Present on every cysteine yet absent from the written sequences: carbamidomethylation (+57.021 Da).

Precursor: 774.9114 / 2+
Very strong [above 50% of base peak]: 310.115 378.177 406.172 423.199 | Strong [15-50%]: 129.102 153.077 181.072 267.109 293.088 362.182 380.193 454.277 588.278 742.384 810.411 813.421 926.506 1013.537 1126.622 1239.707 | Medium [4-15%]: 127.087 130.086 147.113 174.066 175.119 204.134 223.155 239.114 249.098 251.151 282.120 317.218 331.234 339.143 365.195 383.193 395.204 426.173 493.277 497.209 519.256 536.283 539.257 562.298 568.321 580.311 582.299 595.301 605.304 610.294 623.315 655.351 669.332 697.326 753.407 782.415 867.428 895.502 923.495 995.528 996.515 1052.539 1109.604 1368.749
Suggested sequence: (+43.01)-HELLSLASSNHLGK (99%)
Modified residues: carbamylation on the N-terminus; Calculated mass: 1547.8056 Da; Precursor mass error: +1.7 ppm; From protein: Eukaryotic translation initiation factor 3 subunit H (EIF3H, O15372); Position in protein: 228-241; Species: Homo sapiens; Neutral mass: 1547.808 Da
What each peak is: [(147.113, "y1"), (204.134, "y2"), (317.218, "y3"), (454.277, "y4"), (568.321, "y5"), (655.351, "y6"), (742.384, "y7"), (813.421, "y8"), (926.506, "y9"), (1013.537, "y10"), (1126.622, "y11"), (1239.707, "y12"), (1368.749, "y13"), (181.072, "b1"), (310.115, "b2"), (423.199, "b3"), (536.283, "b4"), (623.315, "b5"), (129.102, "y1-H2O"), (130.086, "y1-NH3"), (995.528, "y10-H2O"), (996.515, "y10-NH3"), (1109.604, "y11-NH3"), (605.304, "b5-H2O"), (153.077, "a1"), (282.120, "a2"), (395.204, "a3"), (223.155, "internal-HL-CO"), (251.151, "internal-HL"), (339.143, "internal-SNH"), (365.195, "internal-NHL"), (426.173, "internal-SSNH")]

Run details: Sample organism: Homo sapiens. Sample conditions: clinical group: histologically normal; time: adult; material: CD4+ T cells; extract: basic reversed-phase peptide fractionation; method: basic reversed-phase fractionation, LTQ Orbitrap Elite; fraction: 18. Digest: trypsin. Spectra were acquired by HCD fragmentation.